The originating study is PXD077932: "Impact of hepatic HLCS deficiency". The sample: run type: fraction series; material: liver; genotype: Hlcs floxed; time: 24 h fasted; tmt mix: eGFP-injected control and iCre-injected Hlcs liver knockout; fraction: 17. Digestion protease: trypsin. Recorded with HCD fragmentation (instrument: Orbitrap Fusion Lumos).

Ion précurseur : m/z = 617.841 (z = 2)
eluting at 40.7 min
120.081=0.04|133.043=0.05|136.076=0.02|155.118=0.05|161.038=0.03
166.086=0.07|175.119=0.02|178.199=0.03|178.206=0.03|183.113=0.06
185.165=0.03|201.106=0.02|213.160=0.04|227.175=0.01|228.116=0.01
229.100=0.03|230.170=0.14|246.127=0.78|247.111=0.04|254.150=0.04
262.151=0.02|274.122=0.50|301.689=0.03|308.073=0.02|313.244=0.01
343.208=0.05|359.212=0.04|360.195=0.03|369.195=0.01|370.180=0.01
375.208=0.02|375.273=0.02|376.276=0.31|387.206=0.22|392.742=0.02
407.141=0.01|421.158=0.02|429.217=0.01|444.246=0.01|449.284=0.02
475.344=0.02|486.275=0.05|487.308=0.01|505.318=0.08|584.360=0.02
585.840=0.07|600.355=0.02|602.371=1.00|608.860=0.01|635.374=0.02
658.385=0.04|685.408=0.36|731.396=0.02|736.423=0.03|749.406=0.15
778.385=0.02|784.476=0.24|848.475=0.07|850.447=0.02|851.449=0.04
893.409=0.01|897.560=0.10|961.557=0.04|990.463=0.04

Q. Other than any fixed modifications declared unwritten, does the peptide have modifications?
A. Reportable modification: yes; carbamidomethylation on C1, oxidation on M5 and a TMT 6/10/11-plex tag on K8.

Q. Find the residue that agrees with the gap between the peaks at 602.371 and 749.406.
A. The distance between the peaks is 147.035, which fits the residue mass of methionine (M) with oxidation, 147.035.

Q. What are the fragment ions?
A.
376.276: y1 +K[TMT6plex]
505.318: y2 +E
602.371: y3 +P
749.406: y4 +M[Oxidation]
375.208: y4²⁺
848.475: y5 +V
961.557: y6 +I
274.122: b2 +C[Carbamidomethyl]I
387.206: b3 +I
486.275: b4 +V
487.308: y2-H2O
584.360: y3-H2O
685.408: y4-CH4SO
731.396: y4-H2O
343.208: y4-CH4SO²⁺
784.476: y5-CH4SO
897.560: y6-CH4SO
369.195: b3-H2O
133.043: a1
246.127: a2
359.212: a3
585.840: precursor-CH4SO²⁺
185.165: internal IV-CO
213.160: internal IV
227.175: internal II
247.111: internal VM[Oxidation]
360.195: internal IVM[Oxidation]
230.170: tag ion

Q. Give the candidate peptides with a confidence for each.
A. C[Carbamidomethyl]IIVM[Oxidation]PEK[TMT6plex]
Posterior probability: 99%